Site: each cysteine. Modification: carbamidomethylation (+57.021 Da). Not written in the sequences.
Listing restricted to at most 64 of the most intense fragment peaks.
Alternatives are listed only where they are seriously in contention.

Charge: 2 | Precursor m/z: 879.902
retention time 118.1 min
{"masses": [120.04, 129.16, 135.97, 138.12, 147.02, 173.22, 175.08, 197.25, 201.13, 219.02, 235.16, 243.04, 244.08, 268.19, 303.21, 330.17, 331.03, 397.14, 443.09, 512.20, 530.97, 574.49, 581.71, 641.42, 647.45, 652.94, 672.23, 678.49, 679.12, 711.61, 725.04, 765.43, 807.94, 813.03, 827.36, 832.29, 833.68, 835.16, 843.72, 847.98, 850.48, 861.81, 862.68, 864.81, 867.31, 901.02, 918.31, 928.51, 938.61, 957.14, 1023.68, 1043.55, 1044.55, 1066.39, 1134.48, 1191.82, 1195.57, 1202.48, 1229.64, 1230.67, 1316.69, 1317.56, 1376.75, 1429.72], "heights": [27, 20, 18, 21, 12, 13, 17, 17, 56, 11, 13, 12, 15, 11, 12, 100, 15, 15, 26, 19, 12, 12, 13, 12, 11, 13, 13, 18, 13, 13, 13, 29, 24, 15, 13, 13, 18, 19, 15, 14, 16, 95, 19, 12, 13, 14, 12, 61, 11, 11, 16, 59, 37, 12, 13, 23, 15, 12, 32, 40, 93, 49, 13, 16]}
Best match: AEEISWDYSEFVQR 99%
Modified residues: none
Formula: C79H111N19O27
Calculated monoisotopic mass: 1757.7897 Da
Intensity explained: 45%
Cleavages seen: 10 of 13
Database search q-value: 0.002
Protein match: Coagulation factor V (F5, P12259)
Species: Homo sapiens
Neutral mass: 1757.789 Da
Fragment annotation:
- y1, 175.08
- y2, 303.21
- y5, 678.49
- y6, 765.43
- y7, 928.51
- y8, 1043.55
- y9, 1229.64
- y10, 1316.69
- y11, 1429.72
- b2, 201.13
- b3, 330.17
- b5-18, 512.20
- a2, 173.22
- F immonium, 120.04
- Y immonium, 135.97
- y8 13C, 1044.55
- y10 13C, 1317.56

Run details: Sampled organism(s): Homo sapiens. Proteins were proteolysed with trypsin. Spectra from Orbitrap Fusion, fragmentation method HCD. Fragment m/z values are accurate only to about 0.5.